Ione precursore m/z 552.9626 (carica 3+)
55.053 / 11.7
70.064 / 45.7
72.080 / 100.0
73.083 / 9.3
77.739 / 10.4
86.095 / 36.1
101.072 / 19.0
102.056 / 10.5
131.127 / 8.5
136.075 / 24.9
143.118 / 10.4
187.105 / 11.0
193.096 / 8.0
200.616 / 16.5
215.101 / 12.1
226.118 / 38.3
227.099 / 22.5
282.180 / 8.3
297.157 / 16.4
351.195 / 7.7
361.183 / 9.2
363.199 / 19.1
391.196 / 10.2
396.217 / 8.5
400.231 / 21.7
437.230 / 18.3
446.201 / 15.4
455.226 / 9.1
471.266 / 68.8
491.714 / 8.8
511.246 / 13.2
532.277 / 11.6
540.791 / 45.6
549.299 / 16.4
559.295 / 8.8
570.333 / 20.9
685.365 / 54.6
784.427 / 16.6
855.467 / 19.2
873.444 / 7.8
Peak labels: {"y3 +PQR": 400.231, "y3^2": 200.616, "y4 +A": 471.266, "y5 +V": 570.333, "y6 +D": 685.365, "y7 +V": 784.427, "y8 +A": 855.467, "y10^2 +PQ": 540.791, "b4": 391.196, "b9": 873.444, "y10-NH3^2": 532.277, "a2": 193.096, "a4": 363.199, "int SV": 187.105, "int VD": 215.101, "int PQ": 226.118, "int PQA": 297.157, "int PQAVD": 511.246, "immonium P": 70.064, "immonium V": 72.080, "immonium L/I": 86.095, "immonium Y": 136.075, "immonium V+i": 73.083}
Candidate sequences: {"YGGISVPQAVDVAPQR": "99%"}
Formula: C73H117N21O23
Calculated monoisotopic mass: 1655.8631 Da
Precursor mass error: +1.7 ppm
Bond coverage: 8 of 15
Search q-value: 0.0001
From protein: Small ribosomal subunit protein uS7 (rps7, I3R1G8)
Protein positions: 130-145
Taxon: Haloferax mediterranei
Order not fixed by the main ion series: Y1-I4, S5-V6, P7-Q8, P14-R16

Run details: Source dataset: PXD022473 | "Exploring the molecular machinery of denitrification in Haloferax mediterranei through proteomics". This one is from Haloferax mediterranei ATCC 33500. Sample conditions: strain: R-4 (ATCC 33500); material: membrane fraction (detergent micelles); genotype: wild type; treatment: anaerobic with 50 mM nitrate (denitrifying); time: 6 days anaerobic incubation; medium: 20% salt water with 0.5% yeast extract; extract: Triton X-100 solubilised membrane proteins; method: reversed-phase peptide LC, positive ESI QTOF, Auto MS/MS. The proteins had been digested by trypsin. The method of fragmentation was CID.